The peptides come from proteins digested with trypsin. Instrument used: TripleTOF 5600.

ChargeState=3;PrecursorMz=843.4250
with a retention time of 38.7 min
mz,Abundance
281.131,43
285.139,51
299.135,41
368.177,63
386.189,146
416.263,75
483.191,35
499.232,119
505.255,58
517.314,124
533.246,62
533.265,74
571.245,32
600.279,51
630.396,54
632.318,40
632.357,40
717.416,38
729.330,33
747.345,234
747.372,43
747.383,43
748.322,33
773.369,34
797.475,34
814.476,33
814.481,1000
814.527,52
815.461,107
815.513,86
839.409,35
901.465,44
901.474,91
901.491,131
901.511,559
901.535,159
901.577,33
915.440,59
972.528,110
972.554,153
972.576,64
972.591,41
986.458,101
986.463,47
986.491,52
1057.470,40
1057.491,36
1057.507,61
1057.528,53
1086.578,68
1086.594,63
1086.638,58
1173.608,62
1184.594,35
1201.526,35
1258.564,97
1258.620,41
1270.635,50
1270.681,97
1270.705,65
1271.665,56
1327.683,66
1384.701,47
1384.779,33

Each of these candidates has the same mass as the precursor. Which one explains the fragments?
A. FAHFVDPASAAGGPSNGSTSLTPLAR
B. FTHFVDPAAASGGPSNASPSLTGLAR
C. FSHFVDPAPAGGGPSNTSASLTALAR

B

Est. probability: 99%
Peak labels: HF internal (285.139), PSN internal (299.135), b3-H2O (368.177), b3 (386.189), y4 (416.263), HFVD internal (499.232), a4 (505.255), y5 (517.314), b4 (533.246), y6 (630.396), b5 (632.318), y7 (717.416), b6-H2O (729.330), b6 (747.345), y8-NH3 (797.475), y8 (814.476), y9 (901.511), b8 (915.440), y10 (972.554), b9 (986.463), b10 (1057.507), y11 (1086.594), y12 (1173.608), b12 (1201.526), b13 (1258.564), y13 (1270.681), y13 isotope (1271.665), y14 (1327.683), y15 (1384.701)